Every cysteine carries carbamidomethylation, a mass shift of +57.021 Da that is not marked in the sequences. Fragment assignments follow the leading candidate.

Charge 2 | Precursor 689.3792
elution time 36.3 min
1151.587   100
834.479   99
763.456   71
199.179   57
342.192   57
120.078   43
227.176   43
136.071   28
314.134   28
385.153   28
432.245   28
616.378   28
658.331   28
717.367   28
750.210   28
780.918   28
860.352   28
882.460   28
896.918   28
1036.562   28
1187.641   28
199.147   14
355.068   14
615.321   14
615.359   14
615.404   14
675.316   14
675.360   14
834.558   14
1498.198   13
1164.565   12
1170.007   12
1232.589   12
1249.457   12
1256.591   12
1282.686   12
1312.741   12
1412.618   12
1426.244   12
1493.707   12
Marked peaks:
m/z 616.378: y6
m/z 763.456: y7
m/z 834.479: y8
m/z 1036.562: y10
m/z 1151.587: y11
m/z 227.176: b2
m/z 615.321: b6
m/z 199.179: a2
Candidate: LLDMAAFAIGLSR
Certainty: 90%
Alternative assignments: none
Modified residues: none; Formula: C62H104N16O17S; Matched intensity: 40%; Bond coverage: 5 of 12; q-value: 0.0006

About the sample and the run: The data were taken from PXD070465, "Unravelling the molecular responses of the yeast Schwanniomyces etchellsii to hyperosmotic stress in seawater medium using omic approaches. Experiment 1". Recorded for this sample: organism: Schwanniomyces etchellsii; strain: CECT 11406; material: yeast cells. Digestion enzyme: trypsin. Measured on TripleTOF 6600+.